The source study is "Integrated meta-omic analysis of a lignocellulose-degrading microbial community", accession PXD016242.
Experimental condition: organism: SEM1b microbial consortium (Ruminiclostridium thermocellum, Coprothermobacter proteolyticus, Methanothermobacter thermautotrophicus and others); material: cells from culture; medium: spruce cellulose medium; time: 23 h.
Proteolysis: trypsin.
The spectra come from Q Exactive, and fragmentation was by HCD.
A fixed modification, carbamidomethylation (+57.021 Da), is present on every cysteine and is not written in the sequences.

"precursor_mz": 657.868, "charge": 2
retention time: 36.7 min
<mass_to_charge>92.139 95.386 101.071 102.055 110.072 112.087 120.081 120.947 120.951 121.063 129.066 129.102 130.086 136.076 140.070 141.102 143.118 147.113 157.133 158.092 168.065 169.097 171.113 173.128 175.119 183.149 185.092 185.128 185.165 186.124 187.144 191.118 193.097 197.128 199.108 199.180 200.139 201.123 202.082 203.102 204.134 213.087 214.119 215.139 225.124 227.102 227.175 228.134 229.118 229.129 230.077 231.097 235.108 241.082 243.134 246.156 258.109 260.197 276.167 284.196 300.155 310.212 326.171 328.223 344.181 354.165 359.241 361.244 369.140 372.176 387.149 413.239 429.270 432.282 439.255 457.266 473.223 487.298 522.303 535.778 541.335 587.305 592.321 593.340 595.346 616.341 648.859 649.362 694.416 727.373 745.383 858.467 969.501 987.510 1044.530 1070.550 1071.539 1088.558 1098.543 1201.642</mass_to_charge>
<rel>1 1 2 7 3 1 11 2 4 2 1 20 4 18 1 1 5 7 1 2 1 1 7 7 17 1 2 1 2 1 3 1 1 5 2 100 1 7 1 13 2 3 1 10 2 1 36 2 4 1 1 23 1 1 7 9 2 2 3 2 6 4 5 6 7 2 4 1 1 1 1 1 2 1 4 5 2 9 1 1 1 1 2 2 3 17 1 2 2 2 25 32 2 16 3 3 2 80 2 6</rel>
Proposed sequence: IITELEEQIAR
Estimated probability: 99%
Lower-ranked matches: nothing close
Modifications: none | Elemental formula: C57H99N15O20 | Calculated mass: 1313.7191 Da | Bonds covered: 10 of 10 | Species: Acetivibrio thermocellus | Order not shown by the fragments: none
Explained peaks: 175.119 -> y1, 246.156 -> y2, 359.241 -> y3, 487.298 -> y4, 616.341 -> y5, 745.383 -> y6, 858.467 -> y7, 987.510 -> y8, 1088.558 -> y9, 1201.642 -> y10, 227.175 -> b2, 328.223 -> b3, 457.266 -> b4, 158.092 -> y1-NH3, 229.129 -> y2-NH3, 727.373 -> y6-H2O, 969.501 -> y8-H2O, 1070.550 -> y9-H2O, 1071.539 -> y9-NH3, 535.778 -> y9-H2O²⁺, 592.321 -> y10-H2O²⁺, 310.212 -> b3-H2O, 439.255 -> b4-H2O, 199.180 -> a2, 429.270 -> a4, 648.859 -> parent-H2O²⁺, 157.133 -> IA-CO internal, 185.128 -> IA internal, 187.144 -> IT-CO internal, 197.128 -> IT-H2O internal, 203.102 -> TE-CO internal, 213.087 -> TE-H2O internal, 215.139 -> IT internal, 225.124 -> EL-H2O internal, 231.097 -> TE internal, 243.134 -> EL internal, 258.109 -> EQ internal, 326.171 -> ITE-H2O internal, 344.181 -> ITE internal, 354.165 -> ELE-H2O internal, 369.140 -> EEQ-H2O internal, 372.176 -> ELE internal, 387.149 -> EEQ internal, 473.223 -> TELE internal, 101.071 -> immonium Q, 102.055 -> immonium E, 112.087 -> immonium R-NH3, 649.362 -> parent-H2O²⁺ M+1